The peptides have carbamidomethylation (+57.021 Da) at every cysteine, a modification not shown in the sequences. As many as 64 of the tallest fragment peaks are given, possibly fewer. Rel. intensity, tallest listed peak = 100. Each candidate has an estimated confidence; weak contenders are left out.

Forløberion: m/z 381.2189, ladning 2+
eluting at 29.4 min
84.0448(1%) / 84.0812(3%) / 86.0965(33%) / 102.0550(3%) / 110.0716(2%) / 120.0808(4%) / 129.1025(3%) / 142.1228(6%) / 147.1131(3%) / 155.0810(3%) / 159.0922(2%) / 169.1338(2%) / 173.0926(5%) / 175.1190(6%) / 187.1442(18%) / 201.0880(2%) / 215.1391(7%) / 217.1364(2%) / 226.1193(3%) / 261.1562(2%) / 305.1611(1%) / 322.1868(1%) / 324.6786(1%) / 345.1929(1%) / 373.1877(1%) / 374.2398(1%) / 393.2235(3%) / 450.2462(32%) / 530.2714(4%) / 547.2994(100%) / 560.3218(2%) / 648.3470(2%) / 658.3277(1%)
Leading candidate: ITPGAFR [high, 99%]
Theoretical neutral mass: 760.4232 Da
Error: +0.1 ppm
Bond coverage: 6 of 6
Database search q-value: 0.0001
Protein match: Leucine-rich repeat-containing protein 15 (LRRC15, Q8TF66)
Location: 92-98
Measured neutral mass: 760.423 Da
Matched peaks: 86.0965 immonium L/I, 120.0808 immonium F, 155.0810 PG internal, 175.1190 y1, 187.1442 a2, 215.1391 b2, 226.1193 PGA internal, 305.1611 y2-NH3, 322.1868 y2, 324.6786 y6++, 373.1877 PGAF internal, 393.2235 y3, 450.2462 y4, 530.2714 y5-NH3, 547.2994 y5, 648.3470 y6

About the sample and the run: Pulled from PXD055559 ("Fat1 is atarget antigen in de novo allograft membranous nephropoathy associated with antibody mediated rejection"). The origin of the sample is Homo sapiens. Sample details: material: kidney allograft glomeruli (laser-microdissected, FFPE). Digestion: trypsin. Tandem mass spectra were obtained on Q Exactive.